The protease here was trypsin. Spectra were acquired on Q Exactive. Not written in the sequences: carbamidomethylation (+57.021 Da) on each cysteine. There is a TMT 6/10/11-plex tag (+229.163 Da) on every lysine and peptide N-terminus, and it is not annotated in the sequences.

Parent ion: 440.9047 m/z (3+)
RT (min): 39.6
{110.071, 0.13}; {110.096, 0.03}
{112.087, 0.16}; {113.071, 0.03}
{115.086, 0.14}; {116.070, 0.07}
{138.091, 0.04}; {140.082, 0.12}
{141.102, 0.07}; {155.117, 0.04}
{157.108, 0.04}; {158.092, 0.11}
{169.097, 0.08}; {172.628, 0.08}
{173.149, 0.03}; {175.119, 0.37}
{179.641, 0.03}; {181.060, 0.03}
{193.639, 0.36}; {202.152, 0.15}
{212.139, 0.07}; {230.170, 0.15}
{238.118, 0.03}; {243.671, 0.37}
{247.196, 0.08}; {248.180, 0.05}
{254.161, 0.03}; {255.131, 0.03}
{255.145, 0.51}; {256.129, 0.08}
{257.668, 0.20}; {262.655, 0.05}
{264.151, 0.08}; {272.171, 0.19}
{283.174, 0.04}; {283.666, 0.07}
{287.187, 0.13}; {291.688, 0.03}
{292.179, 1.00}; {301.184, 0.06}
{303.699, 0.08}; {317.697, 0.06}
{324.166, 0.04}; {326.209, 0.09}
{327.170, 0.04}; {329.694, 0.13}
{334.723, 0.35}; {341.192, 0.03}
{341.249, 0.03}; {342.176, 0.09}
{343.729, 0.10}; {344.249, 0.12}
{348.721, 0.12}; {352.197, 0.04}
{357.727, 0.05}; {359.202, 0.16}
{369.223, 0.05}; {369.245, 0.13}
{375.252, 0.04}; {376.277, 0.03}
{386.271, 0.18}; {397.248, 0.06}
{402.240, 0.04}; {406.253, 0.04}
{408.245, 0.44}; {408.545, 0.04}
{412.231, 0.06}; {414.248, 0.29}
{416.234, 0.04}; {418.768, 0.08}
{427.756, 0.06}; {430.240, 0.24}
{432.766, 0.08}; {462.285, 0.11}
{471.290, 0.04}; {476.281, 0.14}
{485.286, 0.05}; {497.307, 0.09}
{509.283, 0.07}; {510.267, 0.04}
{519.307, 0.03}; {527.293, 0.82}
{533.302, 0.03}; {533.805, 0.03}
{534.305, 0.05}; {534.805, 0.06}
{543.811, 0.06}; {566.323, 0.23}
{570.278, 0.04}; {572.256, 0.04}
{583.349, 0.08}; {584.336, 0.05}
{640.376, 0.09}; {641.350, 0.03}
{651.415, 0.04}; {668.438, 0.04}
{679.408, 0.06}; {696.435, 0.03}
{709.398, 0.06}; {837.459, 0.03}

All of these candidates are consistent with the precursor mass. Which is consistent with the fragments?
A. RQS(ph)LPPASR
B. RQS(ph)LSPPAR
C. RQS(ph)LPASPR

Choice C, RQS(ph)LPASPR. Matched fragment ions of the b and y series: 8 for A, 7 for B and 10 for C.

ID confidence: secure, 99%
Peak labels: [(175.119, "y1 +R"), (272.171, "y2 +P"), (359.202, "y3 +S"), (430.240, "y4 +A"), (527.293, "y5 +P"), (264.151, "y5 2+"), (640.376, "y6 +L"), (386.271, "b1 +R"), (193.639, "b1 2+"), (257.668, "b2 2+ +Q"), (157.108, "y1-H2O"), (158.092, "y1-NH3"), (254.161, "y2-H2O"), (255.145, "y2-NH3"), (341.192, "y3-H2O"), (342.176, "y3-NH3"), (412.231, "y4-H2O"), (509.283, "y5-H2O"), (510.267, "y5-NH3"), (709.398, "y7-H3PO4"), (837.459, "y8-H3PO4"), (497.307, "b2-NH3"), (583.349, "b3-H3PO4"), (292.179, "b3-H3PO4 2+"), (696.435, "b4-H3PO4"), (348.721, "b4-H3PO4 2+"), (397.248, "b5-H3PO4 2+"), (432.766, "b6-H3PO4 2+"), (476.281, "b7-H3PO4 2+"), (408.245, "precursor-H3PO4 3+"), (141.102, "int. PA-CO"), (169.097, "int. PA"), (238.118, "int. PAS-H2O"), (256.129, "int. PAS"), (112.087, "immonium R-NH3"), (230.170, "intact tag")]